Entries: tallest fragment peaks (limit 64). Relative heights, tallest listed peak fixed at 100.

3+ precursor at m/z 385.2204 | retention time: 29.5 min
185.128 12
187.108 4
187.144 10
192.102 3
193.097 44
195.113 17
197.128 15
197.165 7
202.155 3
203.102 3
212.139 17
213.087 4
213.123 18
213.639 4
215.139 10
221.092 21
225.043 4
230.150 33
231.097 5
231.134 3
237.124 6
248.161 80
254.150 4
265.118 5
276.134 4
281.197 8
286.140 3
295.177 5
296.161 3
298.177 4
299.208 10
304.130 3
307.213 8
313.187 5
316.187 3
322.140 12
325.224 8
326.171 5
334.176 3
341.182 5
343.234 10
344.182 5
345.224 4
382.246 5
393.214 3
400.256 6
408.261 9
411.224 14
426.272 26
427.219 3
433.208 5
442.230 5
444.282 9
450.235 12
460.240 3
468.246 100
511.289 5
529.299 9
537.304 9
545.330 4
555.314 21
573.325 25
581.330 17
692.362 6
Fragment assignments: 248.16 -> y2 +TK, 411.22 -> y3 +Y, 468.25 -> y4 +G, 581.33 -> y5 +I, 230.15 -> b2 +KT, 343.23 -> b3 +I, 444.28 -> b4 +T, 573.33 -> b5 +E, 231.13 -> y2-NH3, 393.21 -> y3-H2O, 450.24 -> y4-H2O, 692.36 -> y6-H2O, 212.14 -> b2-H2O, 213.12 -> b2-NH3, 325.22 -> b3-H2O, 426.27 -> b4-H2O, 213.64 -> b4-H2O^2, 555.31 -> b5-H2O, 202.16 -> a2, 545.33 -> a5, 187.14 -> internal TI-CO, 193.10 -> internal GY-CO, 197.13 -> internal TI-H2O, 203.10 -> internal TE-CO, 213.09 -> internal TE-H2O, 215.14 -> internal TI, 221.09 -> internal GY, 231.10 -> internal TE, 237.12 -> internal YT-CO, 265.12 -> internal YT, 298.18 -> internal TIT-H2O, 304.13 -> internal GYT-H2O, 316.19 -> internal TIT, 322.14 -> internal GYT, 326.17 -> internal ITE-H2O, 334.18 -> internal IGY, 344.18 -> internal ITE
Candidate: KTITEIGYTK (99%)
PTMs: none
Theoretical neutral mass: 1152.6390 Da
Share of listed intensity explained: 77%
Bonds covered: 7 of 9
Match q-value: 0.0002
Source protein: S-adenosylmethionine synthase (metK, Q8KEG7)
Location: 73-82
Protein's organism: Chlorobaculum tepidum
Order not fixed by the main ion series: K1-T2, T9-K10

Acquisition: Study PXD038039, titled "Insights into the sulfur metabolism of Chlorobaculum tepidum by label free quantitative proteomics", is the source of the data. The biological source of the sample is Chlorobaculum tepidum TLS. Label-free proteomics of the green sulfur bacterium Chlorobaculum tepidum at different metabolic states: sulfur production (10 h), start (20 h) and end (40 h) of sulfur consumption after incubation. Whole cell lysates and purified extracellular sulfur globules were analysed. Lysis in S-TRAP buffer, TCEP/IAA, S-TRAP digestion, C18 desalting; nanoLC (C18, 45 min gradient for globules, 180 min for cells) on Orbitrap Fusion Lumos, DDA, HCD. Sample conditions: material: extracellular sulfur globules; time: 40 hours post incubation. Digestion was done with trypsin. Peptides were fragmented with HCD.